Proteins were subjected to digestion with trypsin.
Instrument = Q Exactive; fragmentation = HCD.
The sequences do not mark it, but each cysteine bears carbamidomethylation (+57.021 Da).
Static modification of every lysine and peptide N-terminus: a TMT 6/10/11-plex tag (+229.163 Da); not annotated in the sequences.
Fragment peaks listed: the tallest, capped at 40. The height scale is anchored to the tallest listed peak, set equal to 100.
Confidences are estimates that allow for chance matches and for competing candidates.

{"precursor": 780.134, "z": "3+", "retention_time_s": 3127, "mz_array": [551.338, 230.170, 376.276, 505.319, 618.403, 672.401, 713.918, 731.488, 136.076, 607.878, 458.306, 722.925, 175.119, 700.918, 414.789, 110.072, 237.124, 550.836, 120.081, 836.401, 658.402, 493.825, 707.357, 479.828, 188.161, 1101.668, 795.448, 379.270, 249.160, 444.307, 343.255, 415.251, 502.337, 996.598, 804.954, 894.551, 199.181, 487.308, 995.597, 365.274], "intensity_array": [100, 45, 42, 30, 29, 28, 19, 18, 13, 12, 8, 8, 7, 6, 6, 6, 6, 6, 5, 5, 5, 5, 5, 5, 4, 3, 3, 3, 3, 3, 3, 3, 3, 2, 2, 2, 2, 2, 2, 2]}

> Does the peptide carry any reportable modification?
None to report.

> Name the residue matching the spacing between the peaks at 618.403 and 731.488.
A difference of 113.085 is observed; it matches leucine or isoleucine (L/I), residue mass 113.084.

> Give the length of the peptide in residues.
The peptide has 15 residues.

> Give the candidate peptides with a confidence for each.
GKLASADIETYLLEK
Reliability: very high, 99%

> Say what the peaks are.
  136.076 Y immonium
  230.170 whole tag
  376.276 y1
  379.270 b3++
  414.789 b4++
  458.306 b5++
  487.308 y2-H2O
  493.825 b6++
  505.319 y2
  551.338 b7++
  607.878 b8++
  618.403 y3
  672.401 b9++
  713.918 b10-H2O++
  722.925 b10++
  731.488 y4
  795.448 b11-H2O++
  894.551 y5
  995.597 y6
  996.598 y6 isotope
  1101.668 b7

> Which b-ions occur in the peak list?
b3, b4, b5, b6, b7, b8, b9 and b10.

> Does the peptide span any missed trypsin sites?
The enzyme failed to cut after K2, giving a count of 1.